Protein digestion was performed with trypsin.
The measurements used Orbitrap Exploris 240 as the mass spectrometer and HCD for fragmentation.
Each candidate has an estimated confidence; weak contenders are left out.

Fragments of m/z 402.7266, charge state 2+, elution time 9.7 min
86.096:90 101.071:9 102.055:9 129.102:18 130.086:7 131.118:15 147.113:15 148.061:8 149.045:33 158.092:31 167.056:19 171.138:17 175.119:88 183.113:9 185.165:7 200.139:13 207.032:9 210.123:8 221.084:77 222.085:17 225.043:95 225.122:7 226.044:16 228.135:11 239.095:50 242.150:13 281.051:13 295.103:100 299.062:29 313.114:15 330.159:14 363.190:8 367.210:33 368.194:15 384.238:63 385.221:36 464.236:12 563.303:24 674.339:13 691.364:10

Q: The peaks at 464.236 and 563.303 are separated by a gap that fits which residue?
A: They sit 99.067 apart, and that matches valine (V) (residue mass 99.068).

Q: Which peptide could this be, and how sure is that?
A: LQVTSEK, probability 0.99

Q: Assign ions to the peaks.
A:
86.10 → immonium L/I
101.07 → immonium Q
102.06 → immonium E
129.10 → y1-H2O+
130.09 → y1-NH3+
147.11 → y1+
225.12 → b2-NH3+
242.15 → b2+
363.19 → y3+
464.24 → y4+
563.30 → y5+
674.34 → y6-NH3+
691.36 → y6+